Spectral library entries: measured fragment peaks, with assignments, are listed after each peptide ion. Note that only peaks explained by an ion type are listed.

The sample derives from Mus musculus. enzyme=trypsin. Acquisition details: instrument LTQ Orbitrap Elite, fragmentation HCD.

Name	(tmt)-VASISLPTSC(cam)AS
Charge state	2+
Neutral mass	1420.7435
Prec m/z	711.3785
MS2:
687.424[1.000] <b5>
669.413[0.620] <b5-H2O>
230.170[0.587] <cleaved tag>
487.308[0.492] <b3>
782.498[0.405] <b6-H2O>
600.393[0.368] <b4>
800.508[0.342] <b6>
329.238[0.293] <b1>
400.276[0.197] <b2>
199.108[0.188] <int(PT)>
301.244[0.180] <a1>
171.113[0.166] <int(PT-CO)>
772.514[0.158] <a6>
268.129[0.155] <int(PTS-H2O)>
181.097[0.124] <int(PT-H2O)>
582.379[0.122] <b4-H2O>
133.043[0.121] <imm(C(cam))>
572.397[0.119] <a4>
204.080[0.111] <int(C(cam)A-CO)>
248.071[0.099] <int(SC(cam))>
659.424[0.090] <a5>
232.076[0.082] <int(C(cam)A)>
319.106[0.074] <y3-H2O>
469.296[0.064] <b3-H2O>
459.312[0.047] <a3>
159.077[0.045] <y2-H2O>
622.251[0.043] <y6>
220.075[0.040] <int(SC(cam)-CO)>
177.087[0.033] <y2>
372.279[0.031] <a2>
286.139[0.030] <int(PTS)>
337.114[0.029] <y3>
//
Posterior probability: 0.99

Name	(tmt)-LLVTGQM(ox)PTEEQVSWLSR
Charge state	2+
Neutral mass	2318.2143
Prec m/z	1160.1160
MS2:
230.170[1.000] <cleaved tag>
456.339[0.967] <b2>
343.254[0.961] <b1>
315.259[0.490] <a1>
555.404[0.317] <b3>
175.119[0.273] <y1>
841.532[0.261] <b6>
1004.508[0.150] <y8>
428.343[0.134] <a2>
1331.667[0.130] <y11>
875.460[0.116] <y7>
713.473[0.111] <b5>
457.194[0.109] <int(PTEE)>
648.346[0.105] <y5>
159.091[0.101] <imm(W)>
585.251[0.100] <int(PTEEQ)>
656.451[0.098] <b4>
932.458[0.083] <y16 2+>
527.411[0.079] <a3>
274.117[0.075] <int(SW)>
245.126[0.073] <y2-NH3>
//
Posterior probability: 0.99

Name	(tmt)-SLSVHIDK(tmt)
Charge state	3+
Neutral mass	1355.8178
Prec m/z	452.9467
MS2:
110.071[1.000] <imm(H)>
517.318[0.699] <b3>
376.276[0.391] <y1>
491.303[0.383] <y2>
616.386[0.275] <b4>
230.170[0.240] <cleaved tag>
604.386[0.234] <y3>
430.285[0.183] <b2>
588.392[0.177] <a4>
499.308[0.175] <b3-H2O>
598.376[0.113] <b4-H2O>
489.322[0.108] <a3>
317.202[0.102] <b1>
223.156[0.085] <int(HI-CO)>
402.290[0.049] <a2>
371.226[0.038] <y4 2+>
377.228[0.035] <b5 2+>
251.149[0.032] <int(HI)>
753.439[0.031] <b5>
741.446[0.029] <y4>
586.372[0.019] <y3-H2O>
237.133[0.015] <int(VH)>
201.124[0.013] <int(LS)>
//
Posterior probability: 0.99

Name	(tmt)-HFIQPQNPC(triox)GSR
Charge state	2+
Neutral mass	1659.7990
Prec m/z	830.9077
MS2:
319.173[1.000] <y3>
514.297[0.366] <b2>
367.229[0.340] <b1>
755.440[0.310] <b4>
262.151[0.301] <y2>
627.382[0.259] <b3>
175.119[0.229] <y1>
230.170[0.197] <cleaved tag>
339.235[0.100] <a1>
486.302[0.096] <a2>
470.166[0.094] <y4>
301.162[0.088] <y3-H2O>
567.221[0.086] <y5>
727.444[0.079] <a4>
1094.593[0.061] <b7>
599.387[0.058] <a3>
158.093[0.058] <y1-NH3>
452.157[0.049] <y4-H2O>
340.162[0.037] <int(PQN)>
244.140[0.036] <y2-H2O>
302.146[0.034] <y3-NH3>
980.548[0.030] <b6>
245.124[0.030] <y2-NH3>
226.120[0.023] <int(QP)>
549.210[0.016] <y5-H2O>
112.087[0.011] <imm(R-NH3)>
852.491[0.010] <b5>
145.060[0.010] <int(GS)>
//
Posterior probability: 0.90

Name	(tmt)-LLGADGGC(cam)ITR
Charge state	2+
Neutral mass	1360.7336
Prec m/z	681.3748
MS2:
230.170[1.000] <cleaved tag>
663.325[0.886] <y6>
343.254[0.463] <b1>
175.119[0.427] <y1>
315.259[0.346] <a1>
1019.493[0.292] <y10>
699.426[0.291] <b5>
906.410[0.270] <y9>
813.471[0.221] <b7>
973.495[0.205] <b8>
456.339[0.200] <b2>
945.508[0.180] <a8>
133.043[0.132] <imm(C(cam))>
259.140[0.132] <y2-NH3>
513.361[0.128] <b3>
275.082[0.103] <int(GGC(cam))>
584.403[0.097] <b4>
276.167[0.084] <y2>
158.092[0.083] <y1-NH3>
756.445[0.077] <b6>
778.355[0.067] <y7>
849.393[0.054] <y8>
428.342[0.051] <a2>
646.304[0.047] <y6-NH3>
375.167[0.045] <int(C(cam)IT)>
112.087[0.044] <imm(R-NH3)>
215.138[0.043] <int(IT)>
785.474[0.041] <a7>
389.254[0.038] <y3>
761.332[0.038] <y7-NH3>
556.403[0.035] <a4>
1002.477[0.034] <y10-NH3>
889.387[0.030] <y9-NH3>
357.176[0.029] <int(LGAD)>
244.095[0.028] <int(GAD)>
//
Posterior probability: 0.99